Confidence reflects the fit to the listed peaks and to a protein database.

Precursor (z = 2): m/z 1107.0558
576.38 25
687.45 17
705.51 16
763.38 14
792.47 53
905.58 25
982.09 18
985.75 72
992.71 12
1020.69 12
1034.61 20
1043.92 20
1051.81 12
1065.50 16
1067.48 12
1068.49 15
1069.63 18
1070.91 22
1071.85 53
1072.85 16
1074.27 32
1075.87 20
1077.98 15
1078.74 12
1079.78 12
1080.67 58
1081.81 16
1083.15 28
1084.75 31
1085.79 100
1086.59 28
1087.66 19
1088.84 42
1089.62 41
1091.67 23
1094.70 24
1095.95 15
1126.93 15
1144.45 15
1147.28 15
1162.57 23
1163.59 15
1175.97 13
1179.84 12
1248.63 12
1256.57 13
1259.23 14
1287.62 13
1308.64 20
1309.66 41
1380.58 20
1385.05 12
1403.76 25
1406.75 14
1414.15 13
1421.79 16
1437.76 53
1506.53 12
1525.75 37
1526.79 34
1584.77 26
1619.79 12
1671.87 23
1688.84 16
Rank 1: VLSIESFGAFQELSENTWR
Chance of being right: 0.90
Could also be: none close
Molecular formula: C100H149N25O32; Bond coverage: 10 of 18; Source protein: Kinase non-catalytic C-lobe domain-containing protein 1 (Kndc1, Q0KK55); Residues: 198-216; Precursor neutral mass: 2212.097 Da; Order not fixed by the main ion series: V1-E5, G8-A9, N16-R19
Explained peaks: {"576.38": "y4", "687.45": "y5-H2O", "705.51": "y5", "792.47": "y6", "905.58": "y7", "1034.61": "y8", "1162.57": "y9", "1163.59": "y9 isotope", "1308.64": "b12", "1309.66": "y10", "1403.76": "b13-H2O", "1421.79": "b13", "1437.76": "y12", "1584.77": "y13", "1619.79": "b15-H2O", "1671.87": "y14"}

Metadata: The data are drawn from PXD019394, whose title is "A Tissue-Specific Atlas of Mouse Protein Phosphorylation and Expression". Sample: Mus musculus. Recorded for this sample: run type: fraction series; material: brain; extract: whole proteome, in-gel tryptic digest; fraction: 3. The digesting enzyme was trypsin. MS2 spectra: CID, acquired on LTQ Orbitrap. MS2 resolution: low (0.5 m/z tolerance).